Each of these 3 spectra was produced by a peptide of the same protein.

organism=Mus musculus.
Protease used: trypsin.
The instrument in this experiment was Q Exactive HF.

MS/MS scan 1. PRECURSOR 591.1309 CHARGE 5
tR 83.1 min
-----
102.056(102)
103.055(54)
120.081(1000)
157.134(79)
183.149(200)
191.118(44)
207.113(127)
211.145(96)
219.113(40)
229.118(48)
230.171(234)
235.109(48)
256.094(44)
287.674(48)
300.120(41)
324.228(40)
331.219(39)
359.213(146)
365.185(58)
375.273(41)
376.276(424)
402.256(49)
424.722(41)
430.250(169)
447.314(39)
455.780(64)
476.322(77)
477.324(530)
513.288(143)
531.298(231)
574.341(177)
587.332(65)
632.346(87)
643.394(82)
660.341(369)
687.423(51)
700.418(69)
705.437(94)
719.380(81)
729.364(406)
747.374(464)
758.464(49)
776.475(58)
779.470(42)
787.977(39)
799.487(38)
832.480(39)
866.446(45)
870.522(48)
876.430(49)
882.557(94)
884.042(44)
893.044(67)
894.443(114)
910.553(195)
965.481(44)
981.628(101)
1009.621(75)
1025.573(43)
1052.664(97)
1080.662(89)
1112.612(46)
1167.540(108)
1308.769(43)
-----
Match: [TMT6plex]-EATESFASDPILYRPVAVALDTK[TMT6plex], firm
What each peak is:
  376.276 y1
  477.324 y2
  705.437 y4
  776.475 y5
  787.977 y12²⁺
  893.044 y14²⁺
  359.213 b1
  430.250 b2
  531.298 b3
  660.341 b4
  747.374 b5
  894.443 b6
  965.481 b7
  1167.540 b9
  574.341 y3-H2O
  287.674 y3-H2O²⁺
  687.423 y4-H2O
  758.464 y5-H2O
  779.470 y12-NH3²⁺
  884.042 y14-H2O²⁺
  513.288 b3-H2O
  729.364 b5-H2O
  876.430 b6-H2O
  331.219 a1
  402.256 a2
  632.346 a4
  719.380 a5
  866.446 a6
  183.149 int. PI-CO
  191.118 int. FA-CO
  207.113 int. SF-CO
  211.145 int. PI
  219.113 int. FA
  229.118 int. LD
  235.109 int. SF
  300.120 int. SDP
  324.228 int. PIL
  643.394 int. PILYR
  102.056 imm. E
  120.081 imm. F
  230.171 tag ion

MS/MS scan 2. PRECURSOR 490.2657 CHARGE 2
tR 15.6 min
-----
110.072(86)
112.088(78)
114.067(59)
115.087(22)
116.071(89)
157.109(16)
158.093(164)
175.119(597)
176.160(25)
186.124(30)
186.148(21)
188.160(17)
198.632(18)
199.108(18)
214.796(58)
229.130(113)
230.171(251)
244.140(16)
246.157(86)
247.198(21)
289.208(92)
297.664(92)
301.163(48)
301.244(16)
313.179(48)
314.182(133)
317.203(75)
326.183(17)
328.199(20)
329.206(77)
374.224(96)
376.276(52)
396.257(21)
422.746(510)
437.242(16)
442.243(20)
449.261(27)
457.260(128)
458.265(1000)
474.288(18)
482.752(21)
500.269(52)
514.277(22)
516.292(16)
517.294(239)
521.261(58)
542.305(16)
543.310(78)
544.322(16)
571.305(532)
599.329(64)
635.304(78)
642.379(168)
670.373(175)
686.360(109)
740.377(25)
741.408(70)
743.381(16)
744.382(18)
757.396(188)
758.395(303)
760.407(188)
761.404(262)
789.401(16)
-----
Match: [TMT6plex]-SGM[Oxidation]NVAR, firm
What each peak is:
  175.119 y1
  246.157 y2
  317.203 b1
  374.224 b2
  521.261 b3
  635.304 b4
  157.109 y1-H2O
  158.093 y1-NH3
  229.130 y2-NH3
  328.199 y3-NH3
  442.243 y4-NH3
  542.305 y5-CH4SO
  599.329 y6-CH4SO
  457.260 b3-CH4SO
  571.305 b4-CH4SO
  670.373 b5-CH4SO
  741.408 b6-CH4SO
  289.208 a1
  458.265 precursor-CH4SO²⁺
  112.088 imm. R-NH3
  230.171 tag ion

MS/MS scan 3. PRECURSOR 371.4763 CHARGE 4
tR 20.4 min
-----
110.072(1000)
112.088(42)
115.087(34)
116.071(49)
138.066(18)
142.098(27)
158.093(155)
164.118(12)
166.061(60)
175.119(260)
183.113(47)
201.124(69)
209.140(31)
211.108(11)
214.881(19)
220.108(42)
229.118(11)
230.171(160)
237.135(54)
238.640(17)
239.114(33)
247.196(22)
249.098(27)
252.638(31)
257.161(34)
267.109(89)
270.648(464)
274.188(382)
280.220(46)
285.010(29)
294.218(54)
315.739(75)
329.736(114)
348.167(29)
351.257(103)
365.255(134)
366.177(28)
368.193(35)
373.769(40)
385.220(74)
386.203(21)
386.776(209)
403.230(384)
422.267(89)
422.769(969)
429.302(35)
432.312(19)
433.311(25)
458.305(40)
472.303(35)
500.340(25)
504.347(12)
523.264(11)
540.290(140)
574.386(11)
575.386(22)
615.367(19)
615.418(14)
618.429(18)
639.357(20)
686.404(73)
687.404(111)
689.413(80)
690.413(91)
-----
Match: [TMT6plex]-K[TMT6plex]AADVHEVR, firm
What each peak is:
  175.119 y1
  274.188 y2
  403.230 y3
  540.290 y4
  270.648 y4²⁺
  639.357 y5
  294.218 b1²⁺
  329.736 b2²⁺
  365.255 b3²⁺
  422.769 b4²⁺
  472.303 b5²⁺
  158.093 y1-NH3
  257.161 y2-NH3
  385.220 y3-H2O
  386.203 y3-NH3
  523.264 y4-NH3
  201.124 int. EV-CO
  209.140 int. VH-CO
  211.108 int. EV-H2O
  229.118 int. EV
  237.135 int. VH
  239.114 int. HE-CO
  249.098 int. HE-H2O
  267.109 int. HE
  348.167 int. VHE-H2O
  366.177 int. VHE
  110.072 imm. H
  112.088 imm. R-NH3
  230.171 tag ion

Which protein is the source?
Pyruvate kinase PKM (Pkm, P52480).

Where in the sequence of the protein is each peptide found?
SGMNVAR (67-73), EATESFASDPILYRPVAVALDTK (93-115), KAADVHEVR (247-255).

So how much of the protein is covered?
In residues: 39 of 531, or 7%.